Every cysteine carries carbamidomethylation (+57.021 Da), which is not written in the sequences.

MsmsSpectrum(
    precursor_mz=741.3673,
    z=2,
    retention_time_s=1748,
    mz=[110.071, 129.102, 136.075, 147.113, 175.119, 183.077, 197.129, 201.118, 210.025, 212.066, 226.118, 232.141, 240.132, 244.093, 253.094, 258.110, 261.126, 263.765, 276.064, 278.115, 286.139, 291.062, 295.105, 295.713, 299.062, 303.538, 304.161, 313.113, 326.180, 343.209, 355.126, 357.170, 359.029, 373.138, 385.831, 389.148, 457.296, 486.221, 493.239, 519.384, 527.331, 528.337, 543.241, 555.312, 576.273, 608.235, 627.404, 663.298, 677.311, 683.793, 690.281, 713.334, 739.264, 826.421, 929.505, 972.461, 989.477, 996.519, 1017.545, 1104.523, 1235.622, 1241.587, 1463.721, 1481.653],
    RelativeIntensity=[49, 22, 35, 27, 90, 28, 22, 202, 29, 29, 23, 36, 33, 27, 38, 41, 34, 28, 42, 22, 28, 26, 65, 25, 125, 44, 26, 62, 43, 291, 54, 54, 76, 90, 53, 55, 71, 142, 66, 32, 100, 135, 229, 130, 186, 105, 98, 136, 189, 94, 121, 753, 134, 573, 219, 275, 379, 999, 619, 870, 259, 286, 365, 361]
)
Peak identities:
110.07	H immonium
175.12	y1
183.08	b2-H2O
244.09	internal-AGD
258.11	b3
286.14	internal-GDL
304.16	y2
355.13	b4-H2O
373.14	b4
486.22	b5
543.24	b6
555.31	y10^2
576.27	y5
713.33	y6
826.42	y7
996.52	y9
Candidate peptides: {"[+27.9949]-TAGDLGLIHGTNER": 0.90}
Mods: formylation on the N-terminus | Theoretical neutral mass: 1480.7270 Da | Error: -4.7 ppm | Share of listed intensity explained: 35% | Cleavages seen: 9 of 13 | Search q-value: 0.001 | Protein: Peptidase M20 dimerisation domain-containing protein (CHLRE_12g508500v5, A8IKB4) | Position in protein: 486-499 | Neutral mass: 1480.720 Da | Order not shown by the fragments: T1-G3, G10-N12

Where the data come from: The sample analysed here came from Chlamydomonas reinhardtii. The protein sample was treated with trypsin for digestion. The experiment used Q Exactive HF as its mass spectrometer.